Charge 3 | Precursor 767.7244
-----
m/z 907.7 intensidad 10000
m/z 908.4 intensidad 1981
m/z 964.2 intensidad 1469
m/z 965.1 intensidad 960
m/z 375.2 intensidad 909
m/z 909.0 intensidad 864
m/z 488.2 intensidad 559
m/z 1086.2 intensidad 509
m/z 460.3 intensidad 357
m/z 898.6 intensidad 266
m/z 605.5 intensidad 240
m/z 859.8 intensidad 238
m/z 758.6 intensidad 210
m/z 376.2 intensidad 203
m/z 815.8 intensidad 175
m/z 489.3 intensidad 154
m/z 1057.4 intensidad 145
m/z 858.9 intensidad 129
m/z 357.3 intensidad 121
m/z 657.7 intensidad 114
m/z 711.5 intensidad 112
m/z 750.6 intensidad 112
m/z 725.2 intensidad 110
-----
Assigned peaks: {"b_3": 375.2, "a_4": 460.3, "b_4": 488.2, "b_4 13C": 489.3, "y_16^3+": 605.5, "y_16-18^2+": 898.6, "y_16^2+": 907.7, "y_17^2+": 964.2}
Shortlist: {"MGWLPSAPQFEENPLEVTKK": "90%"}
Theoretical neutral mass: 2300.1511 Da
Precursor mass error: +0.1 ppm
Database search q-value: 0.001
Precursor neutral mass: 2300.151 Da

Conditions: Species in the dataset: Bathymodiolus thermophilus and Bathymodiolus azoricus. Recorded for this sample: material: gill tissue. Digest: trypsin. The fragment scans are low resolution (about ±0.5 m/z).